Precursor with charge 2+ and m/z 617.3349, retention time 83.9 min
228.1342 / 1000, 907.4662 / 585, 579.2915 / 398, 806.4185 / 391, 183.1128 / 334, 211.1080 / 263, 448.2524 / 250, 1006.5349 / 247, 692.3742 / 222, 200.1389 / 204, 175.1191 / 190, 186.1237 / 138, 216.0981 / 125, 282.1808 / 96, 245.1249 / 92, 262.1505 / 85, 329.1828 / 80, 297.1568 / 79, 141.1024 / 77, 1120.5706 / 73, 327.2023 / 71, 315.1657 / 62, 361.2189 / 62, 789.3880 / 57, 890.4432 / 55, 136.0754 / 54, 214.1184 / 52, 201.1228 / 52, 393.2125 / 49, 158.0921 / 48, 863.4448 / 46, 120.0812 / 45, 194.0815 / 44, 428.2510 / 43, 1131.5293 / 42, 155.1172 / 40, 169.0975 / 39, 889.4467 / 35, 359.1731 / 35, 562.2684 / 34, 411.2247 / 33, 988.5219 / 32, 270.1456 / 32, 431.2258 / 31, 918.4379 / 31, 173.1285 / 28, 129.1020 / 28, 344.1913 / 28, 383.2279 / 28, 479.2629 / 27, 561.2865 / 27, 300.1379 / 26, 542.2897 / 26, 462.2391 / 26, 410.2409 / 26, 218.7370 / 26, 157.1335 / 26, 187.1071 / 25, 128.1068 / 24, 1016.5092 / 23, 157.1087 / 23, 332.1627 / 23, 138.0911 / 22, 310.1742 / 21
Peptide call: LNVTNLMSVSR
Probability: 0.99
Chemical formula: C51H92N16O17S | Calculated monoisotopic mass: 1232.6547 Da | Intensity explained: 87% | Cleavages seen: 10 of 10 | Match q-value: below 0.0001 | Taxon: Proteus mirabilis | Neutral mass: 1232.655 Da
Peaks accounted for: 157.1087 y1-H2O | 158.0921 y1-NH3 | 169.0975 int SV-H2O | 173.1285 int VT-CO | 175.1191 y1 | 183.1128 int VT-H2O | 186.1237 int NV-CO | 187.1071 int SV | 200.1389 a2 | 201.1228 int VT | 211.1080 b2-NH3 | 214.1184 int NV | 216.0981 int TN | 228.1342 b2 | 245.1249 y2-NH3 | 262.1505 y2 | 297.1568 int NVT-H2O | 310.1742 b3-NH3 | 315.1657 int NVT | 327.2023 b3 | 329.1828 int TNL | 332.1627 int LMS | 344.1913 y3-NH3 | 359.1731 int NLM | 361.2189 y3 | 410.2409 b4-H2O | 411.2247 b4-NH3 | 428.2510 b4 | 431.2258 y4-NH3 | 448.2524 y4 | 542.2897 b5 | 561.2865 y5-H2O | 562.2684 y5-NH3 | 579.2915 y5 | 692.3742 y6 | 789.3880 y7-NH3 | 806.4185 y7 | 890.4432 y8-NH3 | 907.4662 y8 | 988.5219 y9-H2O | 1006.5349 y9 | 1120.5706 y10

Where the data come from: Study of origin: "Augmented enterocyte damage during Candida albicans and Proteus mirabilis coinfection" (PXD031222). Organisms in this study: Candida albicans and Proteus mirabilis HI4320. The proteins were cleaved with trypsin. Measurements were performed with Q Exactive HF as the instrument.